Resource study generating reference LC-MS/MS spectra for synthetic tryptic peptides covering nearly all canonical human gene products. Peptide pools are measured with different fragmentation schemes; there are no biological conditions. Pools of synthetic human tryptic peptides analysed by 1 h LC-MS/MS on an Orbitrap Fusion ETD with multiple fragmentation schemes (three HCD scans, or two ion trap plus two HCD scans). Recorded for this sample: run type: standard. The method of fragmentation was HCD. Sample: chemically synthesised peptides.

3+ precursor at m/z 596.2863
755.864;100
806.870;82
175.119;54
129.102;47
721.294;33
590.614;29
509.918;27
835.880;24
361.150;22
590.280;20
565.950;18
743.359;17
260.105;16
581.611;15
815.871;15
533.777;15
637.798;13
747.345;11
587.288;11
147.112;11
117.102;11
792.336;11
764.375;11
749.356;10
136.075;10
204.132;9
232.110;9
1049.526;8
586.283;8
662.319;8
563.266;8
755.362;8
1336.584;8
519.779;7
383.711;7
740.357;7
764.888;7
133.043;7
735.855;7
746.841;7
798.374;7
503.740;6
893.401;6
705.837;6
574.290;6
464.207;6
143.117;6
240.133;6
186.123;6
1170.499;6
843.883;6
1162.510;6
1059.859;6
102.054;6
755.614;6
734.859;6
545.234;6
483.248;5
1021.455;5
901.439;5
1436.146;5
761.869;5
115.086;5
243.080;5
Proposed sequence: VC[Carbamidomethyl]PRPRGATAPC[Carbamidomethyl]SSDR
Confidence in the match: 0.99
Formula: C70H119N27O24S2
Calculated monoisotopic mass: 1785.8363 Da
Intensity explained: 61%
Bond coverage: 10 of 15
Observed mass: 1785.837 Da
Order not fixed by the main ion series: P3-R4, P5-R6, G7-T9, P11-C12
Peak assignments: 133.04 = imm C(cam); 175.12 = y1; 232.11 = a2; 260.11 = b2; 361.15 = y6(2+); 383.71 = b6(2+); 464.21 = y4; 509.92 = y14(3+); 533.78 = b10(2+); 563.27 = y15(3+); 590.28 = precursor-H2O(3+); 590.61 = precursor-NH3(3+); 637.80 = y12(2+); 662.32 = b12(2+); 705.84 = b13(2+); 721.29 = y6; 740.36 = b14-H2O(2+); 749.36 = b14(2+); 755.36 = y14-H2O(2+); 755.86 = y14-NH3(2+); 764.38 = y14(2+); 792.34 = y7; 806.87 = b15(2+); 835.88 = y15-NH3(2+); 1049.53 = b10-NH3